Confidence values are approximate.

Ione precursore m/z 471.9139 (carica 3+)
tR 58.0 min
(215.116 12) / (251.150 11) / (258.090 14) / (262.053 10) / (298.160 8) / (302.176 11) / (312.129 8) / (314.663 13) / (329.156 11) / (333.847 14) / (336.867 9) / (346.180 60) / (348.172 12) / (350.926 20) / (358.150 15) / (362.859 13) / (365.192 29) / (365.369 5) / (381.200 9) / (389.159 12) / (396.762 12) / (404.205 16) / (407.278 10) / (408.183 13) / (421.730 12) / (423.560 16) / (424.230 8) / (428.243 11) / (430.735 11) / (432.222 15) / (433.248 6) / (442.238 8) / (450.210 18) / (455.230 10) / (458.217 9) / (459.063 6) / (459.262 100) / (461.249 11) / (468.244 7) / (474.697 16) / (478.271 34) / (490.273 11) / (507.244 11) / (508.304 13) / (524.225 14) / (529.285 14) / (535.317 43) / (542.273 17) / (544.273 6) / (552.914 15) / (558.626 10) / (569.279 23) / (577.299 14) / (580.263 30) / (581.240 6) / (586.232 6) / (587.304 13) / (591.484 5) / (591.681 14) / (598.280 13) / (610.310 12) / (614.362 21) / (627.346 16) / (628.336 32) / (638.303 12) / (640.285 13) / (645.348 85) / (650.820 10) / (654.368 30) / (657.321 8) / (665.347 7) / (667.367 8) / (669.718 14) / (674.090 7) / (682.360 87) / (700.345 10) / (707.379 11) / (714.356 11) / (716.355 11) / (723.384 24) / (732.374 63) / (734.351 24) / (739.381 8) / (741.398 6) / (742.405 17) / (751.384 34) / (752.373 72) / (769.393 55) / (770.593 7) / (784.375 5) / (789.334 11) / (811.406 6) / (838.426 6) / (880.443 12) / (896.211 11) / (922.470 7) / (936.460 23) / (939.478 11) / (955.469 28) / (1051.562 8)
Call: INHLGFSWLNGR
Est. probability: 0.99
Bonds covered: 7 of 11 | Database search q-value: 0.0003 | Order not shown by the fragments: N2-H3, G5-F6, N10-R12
Marked peaks:
- 346.180: y3
- 459.262: y4
- 645.348: y5
- 732.374: y6
- 936.460: y8
- 650.820: y11 2+
- 365.192: b3
- 478.271: b4
- 682.360: b6
- 769.393: b7
- 955.469: b8
- 215.116: y2-NH3
- 329.156: y3-NH3
- 442.238: y4-NH3
- 314.663: y5-NH3 2+
- 714.356: y6-H2O
- 461.249: b4-NH3
- 751.384: b7-H2O
- 752.373: b7-NH3
- 654.368: a6
- 741.398: a7
- 251.150: internal-HL

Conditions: Digest: trypsin. MS/MS acquired on timsTOF Pro.